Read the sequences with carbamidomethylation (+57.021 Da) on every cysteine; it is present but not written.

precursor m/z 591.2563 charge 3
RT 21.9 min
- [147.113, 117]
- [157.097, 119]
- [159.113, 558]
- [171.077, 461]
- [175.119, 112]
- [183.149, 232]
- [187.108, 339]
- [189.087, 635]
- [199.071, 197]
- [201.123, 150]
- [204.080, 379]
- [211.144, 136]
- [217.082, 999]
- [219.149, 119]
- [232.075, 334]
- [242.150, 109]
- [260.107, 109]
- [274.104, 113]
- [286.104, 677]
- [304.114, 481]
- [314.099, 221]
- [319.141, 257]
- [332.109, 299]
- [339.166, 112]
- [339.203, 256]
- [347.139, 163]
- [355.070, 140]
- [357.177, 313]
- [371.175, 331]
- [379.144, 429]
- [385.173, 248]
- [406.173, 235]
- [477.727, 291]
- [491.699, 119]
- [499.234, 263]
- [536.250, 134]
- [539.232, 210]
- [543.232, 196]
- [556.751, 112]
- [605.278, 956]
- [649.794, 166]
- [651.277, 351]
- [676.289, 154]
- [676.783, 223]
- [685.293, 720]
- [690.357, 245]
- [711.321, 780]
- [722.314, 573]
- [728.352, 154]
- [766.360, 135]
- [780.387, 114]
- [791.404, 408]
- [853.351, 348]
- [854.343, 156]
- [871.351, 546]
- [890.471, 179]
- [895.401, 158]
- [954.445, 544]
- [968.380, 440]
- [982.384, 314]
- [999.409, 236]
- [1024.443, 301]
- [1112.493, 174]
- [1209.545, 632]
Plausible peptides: {"TDSVCPLQCPAHSHY": 0.99}
PTMs: only the fixed ones
Formula: C74H110N22O25S2
Mass error: +0.9 ppm
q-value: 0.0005
Neutral mass: 1770.747 Da
Stretches of unproven order: T1-D2, P10-A11, H14-Y15
Annotated peaks: 159.11 [int(SV-CO)] | 183.15 [int(PL-CO)] | 187.11 [int(SV)] | 189.09 [a(2)] | 199.07 [b(2)-H2O] | 211.14 [int(PL)] | 217.08 [b(2)] | 242.15 [int(LQ)] | 260.11 [int(VC)] | 286.10 [b(3)-H2O] | 304.11 [b(3)] | 319.14 [y(2)] | 339.20 [int(PLQ)] | 347.14 [int(SVC)] | 371.18 [int(CPL)] | 385.17 [b(4)-H2O] | 406.17 [y(3)] | 491.70 [y(8)-NH3++] | 499.23 [int(CPLQ)] | 543.23 [y(4)] | 556.75 [y(9)++] | 605.28 [y(10)++] | 676.29 [y(11)-H2O++] | 676.78 [y(11)-NH3++] | 685.29 [y(11)++] | 711.32 [y(6)] | 871.35 [y(7)] | 982.38 [y(8)-NH3] | 999.41 [y(8)] | 1112.49 [y(9)] | 1209.55 [y(10)]

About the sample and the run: Experimental condition: organism: mouse gut microbiome with Escherichia coli spike-in; material: feces peptides spiked with E. coli peptides; treatment: 13C-labeled E. coli peptide spike-in; dose: 2 atom% 13C. Digestion was done with trypsin. Spectra were recorded on Orbitrap Fusion using HCD fragmentation.